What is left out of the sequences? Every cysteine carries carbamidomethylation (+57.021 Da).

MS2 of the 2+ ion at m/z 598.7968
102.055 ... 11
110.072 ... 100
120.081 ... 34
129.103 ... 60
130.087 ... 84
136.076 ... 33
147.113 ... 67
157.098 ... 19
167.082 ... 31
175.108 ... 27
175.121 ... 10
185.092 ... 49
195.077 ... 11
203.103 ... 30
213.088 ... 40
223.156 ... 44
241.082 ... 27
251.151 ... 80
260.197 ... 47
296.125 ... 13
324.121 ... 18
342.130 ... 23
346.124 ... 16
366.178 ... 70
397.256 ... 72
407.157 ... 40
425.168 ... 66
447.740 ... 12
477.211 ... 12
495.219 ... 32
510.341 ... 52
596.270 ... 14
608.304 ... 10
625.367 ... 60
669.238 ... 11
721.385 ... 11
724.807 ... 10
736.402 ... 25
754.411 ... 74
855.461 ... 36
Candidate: (pyro)-QETTEDIHIK - 99%
Modified residues: cyclisation to pyroglutamate on the N-terminus
Elemental formula: C51H81N13O20
Calculated mass: 1195.5721 Da
Mass error: +5.8 ppm
Bond coverage: 8 of 9
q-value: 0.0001
Protein match: Peptidase, S41 family (TPHV1_300007, A0A0B7H0A6)
Location: 33-42
Annotated peaks: 147.113 is y1, 260.197 is y2, 397.256 is y3, 510.341 is y4, 625.367 is y5, 754.411 is y6, 855.461 is y7, 241.082 is b2, 342.130 is b3, 129.103 is y1-H2O, 130.087 is y1-NH3, 736.402 is y6-H2O, 324.121 is b3-H2O, 425.168 is b4-H2O, 669.238 is b6-H2O, 213.088 is a2, 175.108 is internal TT-CO, 185.092 is internal TT-H2O, 203.103 is internal TT, 223.156 is internal IH-CO, 251.151 is internal IH, 346.124 is internal TED, 366.178 is internal DIH, 495.219 is internal EDIH, 102.055 is immonium E, 110.072 is immonium H

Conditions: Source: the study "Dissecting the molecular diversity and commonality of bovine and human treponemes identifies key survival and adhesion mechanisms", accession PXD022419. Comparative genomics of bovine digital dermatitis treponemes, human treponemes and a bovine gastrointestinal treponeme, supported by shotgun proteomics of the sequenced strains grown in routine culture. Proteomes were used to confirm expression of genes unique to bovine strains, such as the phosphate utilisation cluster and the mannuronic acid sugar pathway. The sample: material: cell pellet. Proteolytic enzyme: trypsin. These spectra were measured on Q Exactive.